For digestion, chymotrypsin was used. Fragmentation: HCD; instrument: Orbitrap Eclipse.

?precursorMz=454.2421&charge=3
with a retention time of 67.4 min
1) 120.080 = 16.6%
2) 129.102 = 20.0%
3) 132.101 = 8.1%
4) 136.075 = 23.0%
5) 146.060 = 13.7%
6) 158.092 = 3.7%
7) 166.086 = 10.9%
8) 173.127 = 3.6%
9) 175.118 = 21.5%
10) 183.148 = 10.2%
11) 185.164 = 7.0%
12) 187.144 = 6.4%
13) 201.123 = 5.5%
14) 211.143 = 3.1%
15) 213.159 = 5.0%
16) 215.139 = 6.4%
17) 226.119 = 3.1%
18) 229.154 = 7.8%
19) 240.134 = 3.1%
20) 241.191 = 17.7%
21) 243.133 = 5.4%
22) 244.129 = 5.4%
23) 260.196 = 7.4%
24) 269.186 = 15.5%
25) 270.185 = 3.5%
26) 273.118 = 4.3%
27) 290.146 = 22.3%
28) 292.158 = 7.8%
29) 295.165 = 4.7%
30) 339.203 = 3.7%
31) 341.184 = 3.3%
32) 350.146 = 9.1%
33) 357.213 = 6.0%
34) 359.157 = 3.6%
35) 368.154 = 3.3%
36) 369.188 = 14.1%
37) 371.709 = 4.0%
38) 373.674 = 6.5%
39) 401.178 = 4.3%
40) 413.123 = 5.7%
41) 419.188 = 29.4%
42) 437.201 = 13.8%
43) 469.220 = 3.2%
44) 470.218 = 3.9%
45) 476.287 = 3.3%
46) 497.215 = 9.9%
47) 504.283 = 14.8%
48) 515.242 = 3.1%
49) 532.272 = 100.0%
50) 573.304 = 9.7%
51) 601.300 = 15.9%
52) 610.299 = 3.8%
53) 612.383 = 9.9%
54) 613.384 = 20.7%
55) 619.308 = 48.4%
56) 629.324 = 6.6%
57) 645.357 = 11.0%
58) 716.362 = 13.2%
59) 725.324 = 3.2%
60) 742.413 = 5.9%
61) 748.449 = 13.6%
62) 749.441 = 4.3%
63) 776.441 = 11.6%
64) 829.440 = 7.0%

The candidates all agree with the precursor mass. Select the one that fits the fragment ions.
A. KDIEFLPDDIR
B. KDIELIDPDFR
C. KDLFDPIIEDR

KDLFDPIIEDR, option C. b and y ions that find a matching peak: 3 for A, 3 for B and 13 for C.

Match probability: 0.99
Annotation:
| m/z | ion |
|---|---|
| 175.118 | y1 |
| 290.146 | y2 |
| 419.188 | y3 |
| 532.272 | y4 |
| 645.357 | y5 |
| 742.413 | y6 |
| 371.709 | y6++ |
| 244.129 | b2 |
| 357.213 | b3 |
| 504.283 | b4 |
| 619.308 | b5 |
| 716.362 | b6 |
| 829.440 | b7 |
| 158.092 | y1-NH3 |
| 273.118 | y2-NH3 |
| 401.178 | y3-H2O |
| 515.242 | y4-NH3 |
| 226.119 | b2-H2O |
| 339.203 | b3-H2O |
| 601.300 | b5-H2O |
| 476.287 | a4 |
| 183.148 | PI-CO internal |
| 211.143 | PI internal |
| 215.139 | IE-CO internal |
| 243.133 | IE internal |
| 120.080 | imm. F |